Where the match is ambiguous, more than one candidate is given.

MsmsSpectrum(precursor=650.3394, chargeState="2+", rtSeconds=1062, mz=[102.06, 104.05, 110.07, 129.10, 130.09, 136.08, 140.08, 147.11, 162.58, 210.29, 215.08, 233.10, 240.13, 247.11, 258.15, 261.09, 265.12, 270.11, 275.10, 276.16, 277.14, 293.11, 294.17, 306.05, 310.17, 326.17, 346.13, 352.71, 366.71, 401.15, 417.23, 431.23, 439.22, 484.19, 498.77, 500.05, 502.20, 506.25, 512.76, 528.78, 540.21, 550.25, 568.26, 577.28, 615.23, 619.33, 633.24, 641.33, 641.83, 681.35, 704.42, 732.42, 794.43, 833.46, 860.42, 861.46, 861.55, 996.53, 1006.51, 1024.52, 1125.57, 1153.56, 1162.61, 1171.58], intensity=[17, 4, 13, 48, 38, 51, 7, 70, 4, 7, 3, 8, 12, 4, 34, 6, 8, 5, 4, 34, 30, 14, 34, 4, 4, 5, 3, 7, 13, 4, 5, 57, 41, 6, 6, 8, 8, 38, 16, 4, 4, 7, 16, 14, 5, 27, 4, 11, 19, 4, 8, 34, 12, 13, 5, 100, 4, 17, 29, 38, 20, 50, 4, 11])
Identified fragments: y1 +K 147.11 | y2 +E 276.16 | y3 +Y 439.22 | y4 +E 568.26 | y5 +I 681.35 | y6 +L 794.43 | y8 +PD 1006.51 | y9 +R 1162.61 | b2 +HR 294.17 | b4 +PD 506.25 | b5 +L 619.33 | b5++ 310.17 | b6 +I 732.42 | b6++ 366.71 | b7 +E 861.46 | b7++ 431.23 | b8 +Y 1024.52 | b8++ 512.76 | b9 +E 1153.56 | b9++ 577.28 | y1-H2O 129.10 | y1-NH3 130.09 | y2-H2O 258.15 | y4-H2O 550.25 | b2-NH3 277.14 | a6 704.42 | a7 833.46 | a8 996.53 | a9 1125.57 | precursor-H2O++ 641.33 | precursor-NH3++ 641.83 | int. EY-CO 265.12 | int. EY-H2O 275.10 | int. EY 293.11 | int. PDL 326.17 | imm E 102.06 | imm H 110.07 | imm Y 136.08
Candidate: HRPDLIEYEK
Assignment confidence: near certain
Modifications: none
Calculated monoisotopic mass: 1298.6619 Da
Error: +1.8 ppm
Explained intensity: 87%
Cleavages seen: 8 of 9
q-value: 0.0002
Order not shown by the fragments: P3-D4

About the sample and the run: Biological source: Actinia fragacea. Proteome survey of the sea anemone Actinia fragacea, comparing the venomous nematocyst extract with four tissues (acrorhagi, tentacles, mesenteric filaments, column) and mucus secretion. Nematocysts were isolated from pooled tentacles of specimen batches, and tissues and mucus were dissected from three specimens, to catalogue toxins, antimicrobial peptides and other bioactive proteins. Sample details: extract: SDT buffer protein extract, trypsin digest. Proteolytic enzyme: trypsin. Precursors were fragmented using HCD; instrument: Q Exactive HF.